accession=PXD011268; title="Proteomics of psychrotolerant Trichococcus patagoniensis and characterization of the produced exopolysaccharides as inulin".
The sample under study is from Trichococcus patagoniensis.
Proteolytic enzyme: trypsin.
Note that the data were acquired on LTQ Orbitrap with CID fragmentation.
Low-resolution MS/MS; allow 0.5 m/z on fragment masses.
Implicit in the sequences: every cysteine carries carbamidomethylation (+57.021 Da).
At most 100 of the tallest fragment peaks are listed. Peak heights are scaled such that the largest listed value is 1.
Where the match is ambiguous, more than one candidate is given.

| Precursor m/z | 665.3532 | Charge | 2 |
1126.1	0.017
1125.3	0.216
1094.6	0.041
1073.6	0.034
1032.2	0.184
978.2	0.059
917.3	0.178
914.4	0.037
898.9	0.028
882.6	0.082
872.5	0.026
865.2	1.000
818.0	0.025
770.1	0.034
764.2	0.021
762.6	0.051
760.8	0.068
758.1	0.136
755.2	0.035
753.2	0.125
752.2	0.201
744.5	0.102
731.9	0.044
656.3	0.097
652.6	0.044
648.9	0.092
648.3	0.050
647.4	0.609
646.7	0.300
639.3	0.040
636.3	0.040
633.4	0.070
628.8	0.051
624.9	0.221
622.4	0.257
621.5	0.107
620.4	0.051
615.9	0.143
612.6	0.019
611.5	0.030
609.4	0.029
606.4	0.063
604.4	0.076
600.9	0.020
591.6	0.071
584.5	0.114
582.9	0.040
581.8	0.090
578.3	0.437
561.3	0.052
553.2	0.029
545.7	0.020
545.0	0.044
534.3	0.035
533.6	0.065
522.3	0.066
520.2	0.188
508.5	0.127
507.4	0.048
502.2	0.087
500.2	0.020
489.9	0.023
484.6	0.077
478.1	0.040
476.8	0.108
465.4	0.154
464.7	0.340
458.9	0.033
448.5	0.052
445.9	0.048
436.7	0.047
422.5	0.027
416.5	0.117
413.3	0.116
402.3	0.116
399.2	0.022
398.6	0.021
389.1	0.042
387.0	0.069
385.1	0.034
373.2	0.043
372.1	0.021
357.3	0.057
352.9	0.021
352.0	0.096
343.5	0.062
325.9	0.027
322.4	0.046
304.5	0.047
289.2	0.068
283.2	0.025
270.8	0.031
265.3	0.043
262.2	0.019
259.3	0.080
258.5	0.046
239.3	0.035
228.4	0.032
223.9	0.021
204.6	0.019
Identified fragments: 352.0 is y3; 352.9 is y3 M+1; 413.3 is b4; 464.7 is y4; 578.3 is y5; 656.3 is precursor-H2O++; 752.2 is b7; 753.2 is b7 M+1; 865.2 is b8; 917.3 is y8; 978.2 is b9; 1032.2 is y9; 1125.3 is b10
Candidate: LLADPELLLM(+15.99)EG - 0.99
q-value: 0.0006